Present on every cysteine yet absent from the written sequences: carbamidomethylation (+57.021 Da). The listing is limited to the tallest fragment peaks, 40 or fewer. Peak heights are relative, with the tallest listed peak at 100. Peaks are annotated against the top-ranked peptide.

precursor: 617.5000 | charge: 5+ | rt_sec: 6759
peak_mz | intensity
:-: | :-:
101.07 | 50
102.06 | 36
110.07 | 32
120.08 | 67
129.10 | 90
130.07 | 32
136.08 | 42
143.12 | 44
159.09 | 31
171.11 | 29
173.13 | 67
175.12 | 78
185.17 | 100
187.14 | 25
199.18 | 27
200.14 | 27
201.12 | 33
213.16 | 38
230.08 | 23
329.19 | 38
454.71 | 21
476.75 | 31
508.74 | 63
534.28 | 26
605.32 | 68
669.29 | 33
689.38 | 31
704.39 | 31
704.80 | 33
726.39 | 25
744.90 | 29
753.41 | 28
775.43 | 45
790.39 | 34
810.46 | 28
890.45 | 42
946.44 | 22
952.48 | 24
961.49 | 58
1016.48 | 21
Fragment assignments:
m/z 175.12: y1
m/z 534.28: y4
m/z 605.32: y5
m/z 704.39: y6
m/z 775.43: y7
m/z 890.45: y8
m/z 961.49: y9
m/z 454.71: b9²⁺
m/z 669.29: b13-H2O²⁺
m/z 704.80: b14-H2O²⁺
m/z 171.11: a2
m/z 101.07: immonium Q
m/z 110.07: immonium H
Assignment: TPGAVNACHLSCSALLQDNIADAVACAKR (0.90)
Elemental formula: C126H211N41O43S3
Theoretical neutral mass: 3082.4747 Da
From protein: Lysozyme C (LYZ, P61626)

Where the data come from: Organism of origin: Homo sapiens. Proteins were digested with trypsin. Acquired with HCD fragmentation.